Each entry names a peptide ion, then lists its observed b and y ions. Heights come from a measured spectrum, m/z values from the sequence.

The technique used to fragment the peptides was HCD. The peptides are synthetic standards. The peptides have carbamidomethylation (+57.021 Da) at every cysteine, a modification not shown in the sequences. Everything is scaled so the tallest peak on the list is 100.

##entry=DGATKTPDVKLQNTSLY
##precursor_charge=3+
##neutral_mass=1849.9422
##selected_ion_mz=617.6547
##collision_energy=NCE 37
# mz;rel. int. %;Ion
173.056;13;b2
182.081;100;y1
244.093;14;b3
295.165;14;y2
345.140;13;b4
473.235;8;b5
563.809;3;b11(2+)
574.283;26;b6
627.838;4;b12(2+)
786.363;10;b8
804.436;2;y14(2+)
868.465;2;y16(2+)
885.431;12;b9

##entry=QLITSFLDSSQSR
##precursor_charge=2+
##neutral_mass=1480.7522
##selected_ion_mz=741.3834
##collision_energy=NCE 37
# mz;rel. int. %;Ion
175.119;18;y1
242.150;50;b2
262.151;7;y2
355.234;22;b3
390.210;4;y3
477.242;9;y4
564.274;100;y5
679.301;40;y6
792.385;40;y7
939.453;32;y8
1026.485;44;y9
1127.533;73;y10
1240.617;38;y11
1353.701;2;y12

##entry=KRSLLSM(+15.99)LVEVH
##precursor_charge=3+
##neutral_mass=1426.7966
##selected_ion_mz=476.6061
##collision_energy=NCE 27
# mz;rel. int. %;Ion
156.077;100;y1
242.132;2;y4(2+)
255.145;47;y2
298.674;9;y5(2+)
299.705;17;b5(2+)
343.221;11;b6(2+)
372.191;17;y6(2+)
384.188;32;y3
415.707;19;y7(2+)
416.739;43;b7(2+)
472.250;9;y8(2+)
473.281;38;b8(2+)
483.256;77;y4
485.319;11;b4
522.815;19;b9(2+)
587.337;49;b10(2+)
596.340;62;y5
598.404;38;b5
636.871;28;b11(2+)
685.436;11;b6
743.376;15;y6
830.408;13;y7
832.471;11;b7

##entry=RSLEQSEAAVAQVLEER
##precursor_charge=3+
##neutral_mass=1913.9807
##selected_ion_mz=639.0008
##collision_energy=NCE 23
# mz;rel. int. %;Ion
175.119;6;y1
304.162;15;y2
351.182;2;b6(2+)
387.211;9;y6(2+)
415.704;12;b7(2+)
422.730;15;y7(2+)
433.204;48;y3
451.222;65;b8(2+)
472.264;10;y8(2+)
486.267;5;b4
486.741;98;b9(2+)
507.783;4;y9(2+)
536.275;79;b10(2+)
543.301;4;y10(2+)
546.288;80;y4
571.794;41;b11(2+)
614.326;11;b5
635.823;32;b12(2+)
645.357;57;y5
685.357;43;b13(2+)
701.358;6;b6
741.899;5;b14(2+)
773.415;74;y6
830.400;21;b7
836.431;4;y15(2+)
844.452;100;y7
901.437;30;b8
943.521;32;y8
972.474;88;b9
1014.558;13;y9
1071.543;26;b10
1085.595;7;y10
1142.580;12;b11
1270.639;4;b12

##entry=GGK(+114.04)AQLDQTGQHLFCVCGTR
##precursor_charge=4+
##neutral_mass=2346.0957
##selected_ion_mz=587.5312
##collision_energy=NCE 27
# mz;rel. int. %;Ion
115.050;12;b2
175.119;17;y1
214.616;3;b4(2+)
247.113;8;y4(2+)
278.646;10;b5(2+)
296.647;2;y5(2+)
333.188;22;y3
335.188;6;b6(2+)
357.188;34;b3
392.701;12;b7(2+)
428.225;22;b4
450.197;2;y7(2+)
456.730;2;b8(2+)
493.219;63;y4
507.254;4;b9(2+)
556.284;43;b5
560.252;9;y14(3+)
575.268;24;y9(2+)
592.287;24;y5
639.298;3;y10(2+)
667.808;64;y11(2+)
669.368;24;b6
718.332;100;y12(2+)
724.866;7;b13(2+)
745.025;12;y18(3+)
752.318;24;y6
782.361;35;y13(2+)
784.395;14;b7
798.400;10;b14(2+)
839.875;55;y14(2+)
878.415;10;b15(2+)
896.417;17;y15(2+)
899.386;36;y7
1012.470;14;y8
1149.529;7;y9

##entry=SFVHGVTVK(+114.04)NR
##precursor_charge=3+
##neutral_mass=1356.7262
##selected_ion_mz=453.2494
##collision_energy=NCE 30
# mz;rel. int. %;Ion
175.119;13;y1
235.108;25;b2
266.154;6;y3(2+)
289.162;45;y2
314.166;2;b6(2+)
315.688;8;y4(2+)
334.176;2;b3
364.690;5;b7(2+)
366.212;4;y5(2+)
444.257;2;y7(2+)
471.235;12;b4
512.786;46;y8(2+)
528.257;19;b5
531.300;100;y3
562.320;18;y9(2+)
627.325;27;b6
630.368;30;y4
635.854;5;y10(2+)
728.373;23;b7
731.416;25;y5
827.441;3;b8
830.484;13;y6
887.506;28;y7

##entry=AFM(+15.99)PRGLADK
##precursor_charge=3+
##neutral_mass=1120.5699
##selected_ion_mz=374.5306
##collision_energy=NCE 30
# mz;rel. int. %;Ion
147.113;89;y1
219.113;26;b2
262.140;42;y2
333.177;15;y3
366.148;4;b3
378.722;100;y7(2+)
446.261;2;y4
452.239;81;y8(2+)
503.282;9;y5
525.774;41;y9(2+)
659.383;4;y6
756.436;48;y7
789.408;8;b7

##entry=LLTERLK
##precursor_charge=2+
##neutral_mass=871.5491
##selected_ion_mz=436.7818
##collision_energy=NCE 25
# mz;rel. int. %;Ion
147.113;6;y1
227.175;21;b2
323.698;10;y5(2+)
380.240;17;y6(2+)
416.298;3;y3
545.341;6;y4
613.367;2;b5
646.388;100;y5
726.451;3;b6
759.472;19;y6